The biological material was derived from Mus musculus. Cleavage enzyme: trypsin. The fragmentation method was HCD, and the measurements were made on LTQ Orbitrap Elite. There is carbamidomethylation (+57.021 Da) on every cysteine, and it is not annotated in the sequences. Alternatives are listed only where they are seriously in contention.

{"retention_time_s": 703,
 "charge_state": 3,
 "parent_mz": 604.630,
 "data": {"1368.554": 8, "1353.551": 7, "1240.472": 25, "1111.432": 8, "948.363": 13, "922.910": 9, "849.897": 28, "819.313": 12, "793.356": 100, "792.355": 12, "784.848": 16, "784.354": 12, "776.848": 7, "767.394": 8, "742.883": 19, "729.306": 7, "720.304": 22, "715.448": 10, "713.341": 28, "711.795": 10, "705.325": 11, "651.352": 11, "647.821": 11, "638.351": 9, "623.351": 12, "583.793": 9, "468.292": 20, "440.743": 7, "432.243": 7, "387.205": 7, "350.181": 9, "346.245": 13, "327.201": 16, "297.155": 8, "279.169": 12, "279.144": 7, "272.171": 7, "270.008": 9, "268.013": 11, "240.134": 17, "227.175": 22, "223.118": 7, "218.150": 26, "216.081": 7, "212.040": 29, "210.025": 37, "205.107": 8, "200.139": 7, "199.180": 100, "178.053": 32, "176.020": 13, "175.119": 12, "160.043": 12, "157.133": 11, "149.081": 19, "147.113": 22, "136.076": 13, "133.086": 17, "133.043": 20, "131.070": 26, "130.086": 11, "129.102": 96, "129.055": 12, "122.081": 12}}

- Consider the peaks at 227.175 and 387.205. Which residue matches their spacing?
  It works out to 160.030, which fits cysteine (C) with carbamidomethylation (residue mass 160.031).

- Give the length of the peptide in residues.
  Residue count: 14.

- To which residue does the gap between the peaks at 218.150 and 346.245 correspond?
  Between the peaks lies a gap of 128.095, matching lysine (K), for which the residue mass is 128.095.

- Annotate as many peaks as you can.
  147.11 is y1 | 218.15 is y2 | 346.25 is y3 | 638.35 is y5 | 767.39 is y6 | 583.79 is y9(2+) | 647.82 is y10(2+) | 713.34 is y11(2+) | 793.36 is y12(2+) | 849.90 is y13(2+) | 227.18 is b2 | 387.21 is b3 | 129.10 is y1-H2O | 130.09 is y1-NH3 | 200.14 is y2-H2O | 784.35 is y12-H2O(2+) | 784.85 is y12-NH3(2+) | 199.18 is a2 | 133.04 is imm. C(cam) | 136.08 is imm. Y

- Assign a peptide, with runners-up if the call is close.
  LLCMQRQDEYEKAK
P(correct): 99%